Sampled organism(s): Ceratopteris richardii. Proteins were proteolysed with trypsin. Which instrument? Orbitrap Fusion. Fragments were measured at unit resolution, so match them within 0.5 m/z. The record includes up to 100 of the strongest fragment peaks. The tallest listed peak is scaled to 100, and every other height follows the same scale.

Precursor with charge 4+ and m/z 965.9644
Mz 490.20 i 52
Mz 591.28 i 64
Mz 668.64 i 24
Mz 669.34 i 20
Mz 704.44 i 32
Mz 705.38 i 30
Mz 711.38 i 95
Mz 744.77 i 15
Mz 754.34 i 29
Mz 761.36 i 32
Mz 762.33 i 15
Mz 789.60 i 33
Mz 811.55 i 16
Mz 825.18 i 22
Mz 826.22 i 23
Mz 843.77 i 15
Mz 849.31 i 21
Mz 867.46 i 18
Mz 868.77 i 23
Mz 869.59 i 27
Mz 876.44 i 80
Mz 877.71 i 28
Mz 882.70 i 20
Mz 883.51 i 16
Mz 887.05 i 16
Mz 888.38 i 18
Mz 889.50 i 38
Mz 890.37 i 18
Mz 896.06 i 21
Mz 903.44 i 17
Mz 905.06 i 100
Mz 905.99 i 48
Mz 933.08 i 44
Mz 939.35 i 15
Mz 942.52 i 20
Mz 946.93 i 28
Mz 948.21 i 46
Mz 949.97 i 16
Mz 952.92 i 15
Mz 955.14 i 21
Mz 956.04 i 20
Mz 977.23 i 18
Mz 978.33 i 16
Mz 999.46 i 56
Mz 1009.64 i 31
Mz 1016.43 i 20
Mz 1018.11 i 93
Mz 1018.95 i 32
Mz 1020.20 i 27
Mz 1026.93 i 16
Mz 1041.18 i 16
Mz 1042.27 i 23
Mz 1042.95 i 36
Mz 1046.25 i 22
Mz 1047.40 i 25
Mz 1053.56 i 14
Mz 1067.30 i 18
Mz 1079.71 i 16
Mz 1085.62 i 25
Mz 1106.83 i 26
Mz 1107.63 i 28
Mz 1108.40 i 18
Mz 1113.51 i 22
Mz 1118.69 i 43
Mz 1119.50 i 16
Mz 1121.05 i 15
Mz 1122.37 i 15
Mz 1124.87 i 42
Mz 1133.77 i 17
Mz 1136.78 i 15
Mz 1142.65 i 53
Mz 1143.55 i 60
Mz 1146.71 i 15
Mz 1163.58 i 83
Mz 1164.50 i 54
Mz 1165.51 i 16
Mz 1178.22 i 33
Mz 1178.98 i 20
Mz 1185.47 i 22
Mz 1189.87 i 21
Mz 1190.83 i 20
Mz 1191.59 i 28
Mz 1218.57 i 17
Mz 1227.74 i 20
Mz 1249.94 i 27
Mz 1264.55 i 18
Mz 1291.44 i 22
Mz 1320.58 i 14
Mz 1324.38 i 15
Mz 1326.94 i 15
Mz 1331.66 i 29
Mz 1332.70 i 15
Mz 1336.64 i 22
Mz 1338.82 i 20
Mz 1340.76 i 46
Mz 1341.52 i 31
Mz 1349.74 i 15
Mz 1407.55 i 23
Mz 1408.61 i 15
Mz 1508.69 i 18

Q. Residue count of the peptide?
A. Length: 38 residues.

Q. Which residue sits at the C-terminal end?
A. R, that is, arginine.

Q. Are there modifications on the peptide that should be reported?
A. The answer is no.

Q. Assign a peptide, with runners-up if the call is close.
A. MTPQPGVPAEEAGAAVAAESSTGTWTTVWTDGLTSLDR 99%

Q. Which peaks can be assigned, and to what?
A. 490.20 = y4; 591.28 = y5; 704.44 = y6; 761.36 = y7; 876.44 = y8; 1163.58 = y10; 905.06 = y16^2; 1042.95 = y19^2; 1142.65 = y21^2; 1178.22 = y22^2; 1227.74 = y23^2; 711.38 = b7; 1336.64 = b14; 889.50 = b19^2; 933.08 = b20^2; 1026.93 = b22^2; 1349.74 = b28^2; 1018.11 = b22-18^2; 1340.76 = b28-18^2; 762.33 = y7+i; 1164.50 = y10+i

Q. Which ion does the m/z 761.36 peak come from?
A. m/z 761.36: y7, the last 7 residues (GLTSLDR), charge 1+.

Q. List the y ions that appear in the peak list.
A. y4, y5, y6, y7, y8, y10, y16, y19, y21, y22 and y23.

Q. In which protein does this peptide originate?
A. Ribulose bisphosphate carboxylase large chain (rbcL, A0A097A054), residues 42 to 79.